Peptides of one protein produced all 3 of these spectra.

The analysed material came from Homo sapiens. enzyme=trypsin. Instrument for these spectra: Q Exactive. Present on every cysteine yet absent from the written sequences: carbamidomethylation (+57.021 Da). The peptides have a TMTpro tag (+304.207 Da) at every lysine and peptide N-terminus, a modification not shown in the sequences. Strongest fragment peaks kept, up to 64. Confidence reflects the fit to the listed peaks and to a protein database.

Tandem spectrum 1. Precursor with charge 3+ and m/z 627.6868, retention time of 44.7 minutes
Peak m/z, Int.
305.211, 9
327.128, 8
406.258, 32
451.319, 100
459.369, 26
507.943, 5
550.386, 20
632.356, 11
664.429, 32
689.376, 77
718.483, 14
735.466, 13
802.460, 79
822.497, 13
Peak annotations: 305.211 intact tag | 406.258 b1 | 451.319 y1 | 550.386 y2 | 632.356 b3 | 664.429 y3 | 689.376 b4 | 735.466 y4 | 802.460 b5 | 822.497 y5
Top candidate: TPEGLQESANVK
Assignment confidence: 99%
Other contenders: none found

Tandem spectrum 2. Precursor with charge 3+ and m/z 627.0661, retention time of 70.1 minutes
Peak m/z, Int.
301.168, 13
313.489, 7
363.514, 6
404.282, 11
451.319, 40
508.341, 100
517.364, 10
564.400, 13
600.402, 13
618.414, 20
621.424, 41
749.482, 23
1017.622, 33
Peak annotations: 404.282 b1 | 451.319 y1 | 508.341 y2 | 517.364 b2 | 600.402 b3-H2O | 618.414 b3 | 621.424 y3 | 749.482 y4 | 1017.622 b7
Top candidate: VLTLSQAIQLGK
Assignment confidence: 99%
Other contenders: none found

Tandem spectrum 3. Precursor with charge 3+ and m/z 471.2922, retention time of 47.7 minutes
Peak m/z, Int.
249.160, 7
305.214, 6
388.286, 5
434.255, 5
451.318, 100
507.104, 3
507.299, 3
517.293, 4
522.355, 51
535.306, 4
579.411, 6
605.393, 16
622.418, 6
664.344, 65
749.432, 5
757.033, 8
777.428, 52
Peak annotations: 305.214 intact tag | 434.255 b1 | 451.318 y1 | 517.293 b2-H2O | 522.355 y2 | 535.306 b2 | 664.344 b3 | 749.432 a4 | 777.428 b4
Top candidate: ETEILAK
Assignment confidence: 99%
Other contenders: none found

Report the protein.
Microtubule-actin cross-linking factor 1, isoforms 1/2/3/4/5 (MACF1, Q9UPN3).